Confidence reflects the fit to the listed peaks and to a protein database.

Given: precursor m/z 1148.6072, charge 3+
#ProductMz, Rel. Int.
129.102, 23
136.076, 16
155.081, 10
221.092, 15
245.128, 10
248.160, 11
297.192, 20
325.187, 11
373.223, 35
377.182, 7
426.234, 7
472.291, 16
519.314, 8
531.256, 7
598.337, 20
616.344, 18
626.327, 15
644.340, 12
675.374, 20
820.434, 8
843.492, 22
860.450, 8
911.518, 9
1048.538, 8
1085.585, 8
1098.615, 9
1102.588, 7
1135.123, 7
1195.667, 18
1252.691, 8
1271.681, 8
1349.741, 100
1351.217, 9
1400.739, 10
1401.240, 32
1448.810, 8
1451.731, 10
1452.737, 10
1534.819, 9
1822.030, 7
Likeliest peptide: YGVGPGITSAC(+57.02)IVANYPFKVPGPPGTPQVTAVTK - 90%
Modifications: carbamidomethylation on C11
Theoretical neutral mass: 3442.7959 Da
Error: +1.1 ppm
Explained intensity: 73%
Species: Homo sapiens
Observed mass: 3442.800 Da
Stretches of unproven order: Y1-G2, V3-G4, P5-G6, T8-K19, P24-T26, P27-V29, T30-V32, T33-K34
Peak assignments: 129.10: y1-H2O+, 136.08: imm. Y, 155.08: internal GP, 221.09: b2+, 245.13: internal PF, 248.16: y2+, 325.19: internal PQV, 373.22: internal PFK, 377.18: b4+, 426.23: internal TPQV, 472.29: internal PFKV, 519.31: y5+, 531.26: b6+, 598.34: y12++, 616.34: a7+, 626.33: b7-H2O+, 644.34: b7+, 675.37: y14++, 843.49: y8+, 1098.62: y11+, 1195.67: y12+, 1252.69: y13+, 1349.74: y14+, 1400.74: y27++, 1448.81: y15+

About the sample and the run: Species: Homo sapiens. The sample: material: right atrium biopsy; clinical group: mitral valve regurgitation; fraction: 6. The protease used was trypsin. Run on Q Exactive, fragmented with HCD.